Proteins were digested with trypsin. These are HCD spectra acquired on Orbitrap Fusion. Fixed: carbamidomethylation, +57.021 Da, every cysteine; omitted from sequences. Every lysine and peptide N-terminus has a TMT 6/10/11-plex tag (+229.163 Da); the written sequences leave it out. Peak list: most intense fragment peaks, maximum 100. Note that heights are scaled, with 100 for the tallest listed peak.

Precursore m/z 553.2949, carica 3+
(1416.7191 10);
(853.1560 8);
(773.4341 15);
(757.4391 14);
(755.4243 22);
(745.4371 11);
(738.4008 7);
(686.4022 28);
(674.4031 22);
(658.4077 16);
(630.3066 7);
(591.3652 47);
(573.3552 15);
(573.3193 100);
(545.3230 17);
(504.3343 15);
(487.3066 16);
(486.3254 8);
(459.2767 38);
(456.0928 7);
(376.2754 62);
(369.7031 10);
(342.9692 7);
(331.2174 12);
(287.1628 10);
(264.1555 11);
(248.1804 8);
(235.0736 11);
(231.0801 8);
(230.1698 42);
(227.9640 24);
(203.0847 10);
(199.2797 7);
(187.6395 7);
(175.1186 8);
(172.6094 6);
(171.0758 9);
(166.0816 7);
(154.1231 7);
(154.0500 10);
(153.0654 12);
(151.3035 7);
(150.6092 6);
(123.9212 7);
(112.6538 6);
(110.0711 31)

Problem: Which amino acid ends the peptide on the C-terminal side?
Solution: K = lysine.

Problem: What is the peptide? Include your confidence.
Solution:
  TQNLSM[Oxidation]M[Oxidation]SQK	99%

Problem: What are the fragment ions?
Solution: 376.2754 y(1), 504.3343 y(2), 591.3652 y(3), 738.4008 y(4), 369.7031 y(4)++, 331.2174 b(1), 459.2767 b(2), 573.3193 b(3), 686.4022 b(4), 773.4341 b(5), 486.3254 y(2)-H2O, 487.3066 y(2)-NH3, 573.3552 y(3)-H2O, 674.4031 y(4)-CH4SO, 755.4243 b(5)-H2O, 545.3230 a(3), 658.4077 a(4), 745.4371 a(5), 235.0736 internal SM[Oxidation], 230.1698 tag ion

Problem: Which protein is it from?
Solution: Secretory 22, isoform B (Sec22, M9PGI6), residues 170 to 179.

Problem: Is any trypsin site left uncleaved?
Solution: No.

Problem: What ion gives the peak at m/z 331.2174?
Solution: At m/z 331.2174 the ion is b(1), which denotes the first residue (T), charge 1+.